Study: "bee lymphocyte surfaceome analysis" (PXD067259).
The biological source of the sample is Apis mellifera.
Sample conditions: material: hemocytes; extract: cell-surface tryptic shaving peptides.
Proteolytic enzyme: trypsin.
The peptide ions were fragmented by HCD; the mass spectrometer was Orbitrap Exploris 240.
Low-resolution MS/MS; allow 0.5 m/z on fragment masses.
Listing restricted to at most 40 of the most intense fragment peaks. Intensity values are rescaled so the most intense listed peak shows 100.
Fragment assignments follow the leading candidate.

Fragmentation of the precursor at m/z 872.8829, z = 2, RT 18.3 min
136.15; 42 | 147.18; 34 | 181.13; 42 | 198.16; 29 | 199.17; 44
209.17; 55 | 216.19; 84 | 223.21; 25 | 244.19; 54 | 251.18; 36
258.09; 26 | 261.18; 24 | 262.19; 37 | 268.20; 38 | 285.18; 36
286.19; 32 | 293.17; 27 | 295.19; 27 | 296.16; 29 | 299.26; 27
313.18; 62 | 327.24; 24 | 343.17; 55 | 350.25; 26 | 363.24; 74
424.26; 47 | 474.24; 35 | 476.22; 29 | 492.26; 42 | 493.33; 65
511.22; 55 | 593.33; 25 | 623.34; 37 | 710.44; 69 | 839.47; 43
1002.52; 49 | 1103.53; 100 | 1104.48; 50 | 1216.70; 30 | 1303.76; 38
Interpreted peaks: 136.15 imm(Y), 147.18 y1, 199.17 a2, 209.17 b2-H2O, 262.19 y2, 296.16 b3-H2O, 363.24 y3, 424.26 b4-H2O, 492.26 y4, 511.22 b5-H2O, 623.34 y5, 710.44 y6, 839.47 y7, 1002.52 y8, 1103.53 y9, 1104.48 y9 isotope, 1216.70 y10, 1303.76 y11
Top candidate: EPSQSITYESMETDK
Confidence: 99%
PTMs: none
Molecular formula: C72H113N17O31S
Calculated monoisotopic mass: 1743.7509 Da
Precursor error: +0.2 ppm
Intensity explained: 51%
Bonds covered: 11 of 14
Protein: Uncharacterized protein LOC551566 (LOC551566, A0A7M7L9E6)
Protein positions: 2719-2733
Organism: Apis mellifera
Order not fixed by the main ion series: E1-Q4